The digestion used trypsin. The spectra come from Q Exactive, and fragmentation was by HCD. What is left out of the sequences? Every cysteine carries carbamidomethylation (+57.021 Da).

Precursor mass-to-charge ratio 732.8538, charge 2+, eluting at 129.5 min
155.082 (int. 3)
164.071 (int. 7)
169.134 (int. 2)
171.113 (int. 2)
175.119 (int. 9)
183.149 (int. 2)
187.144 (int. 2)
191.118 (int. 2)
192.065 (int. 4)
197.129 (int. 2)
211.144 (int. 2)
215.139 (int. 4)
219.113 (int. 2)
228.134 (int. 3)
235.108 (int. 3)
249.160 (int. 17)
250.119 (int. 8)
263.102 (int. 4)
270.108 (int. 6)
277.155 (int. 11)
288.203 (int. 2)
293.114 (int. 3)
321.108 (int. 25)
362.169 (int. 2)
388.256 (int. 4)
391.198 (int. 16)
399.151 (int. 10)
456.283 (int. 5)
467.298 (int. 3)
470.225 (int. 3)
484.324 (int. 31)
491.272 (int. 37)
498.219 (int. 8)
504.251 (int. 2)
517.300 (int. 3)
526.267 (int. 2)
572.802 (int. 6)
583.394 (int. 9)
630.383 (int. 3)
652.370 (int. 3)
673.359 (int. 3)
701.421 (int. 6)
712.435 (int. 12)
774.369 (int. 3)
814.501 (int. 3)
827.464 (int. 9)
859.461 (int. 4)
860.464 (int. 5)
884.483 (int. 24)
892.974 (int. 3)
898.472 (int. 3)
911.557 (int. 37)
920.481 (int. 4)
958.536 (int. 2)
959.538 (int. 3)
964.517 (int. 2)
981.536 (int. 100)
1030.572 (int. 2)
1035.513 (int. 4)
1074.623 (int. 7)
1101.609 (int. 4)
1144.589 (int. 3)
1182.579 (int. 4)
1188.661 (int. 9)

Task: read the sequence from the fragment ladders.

Precursor m/z 732.8538, charge 2+, neutral mass 1463.693 Da.

y ions in order from the C-terminus, measured from water plus a proton (19.018):
y1 175.119: +156.101 = R
y2 288.203: +113.084 = L/I
y4 484.324: +196.121 = a gap, perhaps P + V
y5 583.394: +99.070 = V
y6 712.435: +129.041 = E
y7 827.464: +115.029 = D
y8 884.483: +57.019 = G
y9 981.536: +97.053 = P
Step from the last y ion to MH+: 483.16 = a gap, not read here

b series | from N-terminus | start H+ (1.007):
b1 192.065: +191.058 = Y with the terminal +27.99
b2 321.108: +129.043 = E

Joining the ladders at b 321.108 and y 981.536: 163.06 = Y

What the steps support is [Formyl]-YEYPGDEV{196.121}LR; they leave the rest open. Read L as L or I.

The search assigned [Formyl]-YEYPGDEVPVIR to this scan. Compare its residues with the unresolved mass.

Gap 196.121 -> PV (196.121)
The peptide's calculated mass is 1463.693 Da.

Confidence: 85%
Assigned peaks:
981.536	y9
491.272	y9 2+
484.324	y4
321.108	b2
884.483	y8
712.435	y6
399.151	internal-PGDE
827.464	y7
175.119	y1
583.394	y5
498.219	internal-PGDEV
164.071	a1
270.108	internal-PGD
572.802	y10 2+
192.065	b1
293.114	a2
155.082	internal-PG
467.298	y4-NH3
964.517	y9-NH3
169.134	internal-VP-CO
288.203	y2
197.129	internal-VP